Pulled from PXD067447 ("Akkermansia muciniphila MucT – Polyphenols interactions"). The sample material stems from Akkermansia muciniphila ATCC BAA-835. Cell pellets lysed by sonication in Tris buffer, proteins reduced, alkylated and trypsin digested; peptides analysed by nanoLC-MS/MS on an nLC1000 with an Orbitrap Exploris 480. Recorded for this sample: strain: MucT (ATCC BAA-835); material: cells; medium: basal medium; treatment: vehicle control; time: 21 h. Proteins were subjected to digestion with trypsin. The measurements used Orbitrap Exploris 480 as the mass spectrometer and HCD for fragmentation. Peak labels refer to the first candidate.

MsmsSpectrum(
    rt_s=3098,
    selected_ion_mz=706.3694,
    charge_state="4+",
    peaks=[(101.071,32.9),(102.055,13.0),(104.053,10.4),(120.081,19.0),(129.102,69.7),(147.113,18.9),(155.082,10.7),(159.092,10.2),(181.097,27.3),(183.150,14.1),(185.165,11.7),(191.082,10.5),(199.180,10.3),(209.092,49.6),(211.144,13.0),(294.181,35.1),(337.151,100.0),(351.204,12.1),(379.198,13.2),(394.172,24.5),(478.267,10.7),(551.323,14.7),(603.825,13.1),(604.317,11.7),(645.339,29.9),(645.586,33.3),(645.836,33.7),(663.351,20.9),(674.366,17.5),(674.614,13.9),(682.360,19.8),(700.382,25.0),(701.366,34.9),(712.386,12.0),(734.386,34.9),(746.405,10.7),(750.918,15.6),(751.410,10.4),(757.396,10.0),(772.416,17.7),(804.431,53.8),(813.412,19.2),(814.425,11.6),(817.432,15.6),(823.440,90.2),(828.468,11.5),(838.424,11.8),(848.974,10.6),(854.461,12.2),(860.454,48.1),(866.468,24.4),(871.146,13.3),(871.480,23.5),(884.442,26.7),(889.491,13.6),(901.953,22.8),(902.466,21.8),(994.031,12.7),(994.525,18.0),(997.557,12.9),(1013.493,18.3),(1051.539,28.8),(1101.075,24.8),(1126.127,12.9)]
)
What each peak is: 101.071 [immonium Q], 102.055 [a1], 104.053 [immonium M], 120.081 [immonium F], 129.102 [y1-H2O], 147.113 [y1], 155.082 [int. GP], 183.150 [int. PL-CO], 209.092 [b2-H2O], 211.144 [int. PL], 294.181 [y2], 337.151 [b3-H2O], 394.172 [b4-H2O], 551.323 [y4], 604.317 [b6-H2O], 682.360 [y5], 701.366 [y18³⁺], 734.386 [y19³⁺], 804.431 [y21³⁺], 813.412 [y6], 823.440 [y22³⁺], 884.442 [y7], 901.953 [y15²⁺], 994.031 [y17²⁺], 994.525 [y17²⁺ 13C], 1013.493 [y8], 1051.539 [y18²⁺], 1101.075 [y19²⁺]
Top hit: EPQGPLVDAIKEKFGSLEAMMKEFK [99%]
Precursor mass error: +3.2 ppm | Backbone bonds with an ion: 13 of 24 | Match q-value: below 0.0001 | From protein: Superoxide dismutase (Amuc_1592, B2ULM5) | Protein positions: 104-128 | Measured neutral mass: 2821.448 Da | Residues whose order the peaks leave open: E1-Q3, P5-L6, A9-I10, K11-L17, K22-E23